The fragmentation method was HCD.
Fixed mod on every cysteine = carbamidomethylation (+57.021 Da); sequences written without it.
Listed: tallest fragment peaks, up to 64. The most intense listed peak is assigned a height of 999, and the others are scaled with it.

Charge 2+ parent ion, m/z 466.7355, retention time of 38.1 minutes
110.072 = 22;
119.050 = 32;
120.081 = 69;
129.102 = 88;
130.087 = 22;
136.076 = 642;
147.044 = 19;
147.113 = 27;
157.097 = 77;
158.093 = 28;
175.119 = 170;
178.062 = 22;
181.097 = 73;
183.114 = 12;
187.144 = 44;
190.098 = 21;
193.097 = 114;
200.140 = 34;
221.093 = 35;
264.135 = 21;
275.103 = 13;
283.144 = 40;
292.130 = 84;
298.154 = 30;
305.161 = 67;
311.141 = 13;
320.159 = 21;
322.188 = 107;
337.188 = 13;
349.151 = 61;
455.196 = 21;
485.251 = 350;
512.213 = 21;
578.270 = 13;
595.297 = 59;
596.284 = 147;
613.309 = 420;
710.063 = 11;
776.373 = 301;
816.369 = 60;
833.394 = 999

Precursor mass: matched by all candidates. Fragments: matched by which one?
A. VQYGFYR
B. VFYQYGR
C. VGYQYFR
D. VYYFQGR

VGYQYFR, labeled C.

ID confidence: 0.99
Annotated peaks:
  175.119 y1 +R
  322.188 y2 +F
  485.251 y3 +Y
  613.309 y4 +Q
  776.373 y5 +Y
  833.394 y6 +G
  157.097 b2 +VG
  320.159 b3 +Y
  158.093 y1-NH3
  305.161 y2-NH3
  595.297 y4-H2O
  596.284 y4-NH3
  816.369 y6-NH3
  129.102 a2
  193.097 int GY-CO
  221.093 int GY
  264.135 int YQ-CO
  283.144 int YF-CO
  292.130 int YQ
  311.141 int YF
  349.151 int GYQ
  455.196 int YQY
  512.213 int GYQY
  120.081 imm(F)
  136.076 imm(Y)